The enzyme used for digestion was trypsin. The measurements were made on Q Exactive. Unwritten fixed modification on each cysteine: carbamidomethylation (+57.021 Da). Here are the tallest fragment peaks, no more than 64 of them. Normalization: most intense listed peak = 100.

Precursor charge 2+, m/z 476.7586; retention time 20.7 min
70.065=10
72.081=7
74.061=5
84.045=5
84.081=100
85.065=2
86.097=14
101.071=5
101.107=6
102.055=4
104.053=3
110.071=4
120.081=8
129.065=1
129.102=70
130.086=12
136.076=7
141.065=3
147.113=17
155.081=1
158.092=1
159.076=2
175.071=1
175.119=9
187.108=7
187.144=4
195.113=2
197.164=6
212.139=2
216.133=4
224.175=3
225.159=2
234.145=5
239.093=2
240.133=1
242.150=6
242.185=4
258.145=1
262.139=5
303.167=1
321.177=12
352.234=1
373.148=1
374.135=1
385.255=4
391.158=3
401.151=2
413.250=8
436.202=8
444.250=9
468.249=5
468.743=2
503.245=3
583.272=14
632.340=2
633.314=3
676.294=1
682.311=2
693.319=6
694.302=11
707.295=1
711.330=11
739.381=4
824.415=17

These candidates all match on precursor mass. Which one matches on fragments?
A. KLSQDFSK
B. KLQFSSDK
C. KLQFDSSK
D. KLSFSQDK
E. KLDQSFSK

Choice C (KLQFDSSK).

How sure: 99%
Ions assigned:
immonium Q-NH3 84.045
immonium K-NH3 84.081
immonium L/I 86.097
immonium Q 101.071
a1 101.107
immonium F 120.081
y1-H2O 129.102
y1-NH3 130.086
y1 147.113
y2-H2O 216.133
b2-H2O 224.175
b2-NH3 225.159
y2 234.145
b2 242.185
y3-H2O 303.167
y3 321.177
b3-H2O 352.234
int. QFD 391.158
y4 436.202
prec-NH3++ 468.249
y5 583.272
b5 632.340
y6-H2O 693.319
y6-NH3 694.302
y6 711.330
y7 824.415